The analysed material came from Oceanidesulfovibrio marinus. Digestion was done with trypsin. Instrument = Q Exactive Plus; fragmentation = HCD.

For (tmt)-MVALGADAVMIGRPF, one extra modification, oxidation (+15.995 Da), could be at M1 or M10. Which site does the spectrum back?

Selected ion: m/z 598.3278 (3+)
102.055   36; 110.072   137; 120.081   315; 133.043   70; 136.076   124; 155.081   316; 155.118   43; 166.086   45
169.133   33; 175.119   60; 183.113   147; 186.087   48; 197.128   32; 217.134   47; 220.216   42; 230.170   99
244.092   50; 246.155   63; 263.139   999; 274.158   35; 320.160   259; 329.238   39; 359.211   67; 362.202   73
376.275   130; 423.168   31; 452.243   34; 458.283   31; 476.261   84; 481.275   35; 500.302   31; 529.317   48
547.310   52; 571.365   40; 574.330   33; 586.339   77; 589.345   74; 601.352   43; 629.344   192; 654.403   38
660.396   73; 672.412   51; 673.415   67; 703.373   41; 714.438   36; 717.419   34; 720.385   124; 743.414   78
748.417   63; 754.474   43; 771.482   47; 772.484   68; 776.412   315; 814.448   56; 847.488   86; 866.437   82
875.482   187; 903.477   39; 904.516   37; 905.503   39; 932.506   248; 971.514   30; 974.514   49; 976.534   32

M1 bears the modification, and the peptide is (tmt)-M(ox)VALGADAVMIGRPF. Take b3 at 547.310, b4 at 660.396 and y6 at 720.385: this evidence fits M1 and not M10.

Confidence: 0.99
What each peak is: 166.086 -> y1; 263.139 -> y2; 476.261 -> y4; 589.345 -> y5; 720.385 -> y6; 547.310 -> b3; 660.396 -> b4; 717.419 -> b5; 903.477 -> b7; 974.514 -> b8; 814.448 -> b14++; 875.482 -> a7; 244.092 -> int(GAD); 120.081 -> immonium F; 230.170 -> whole tag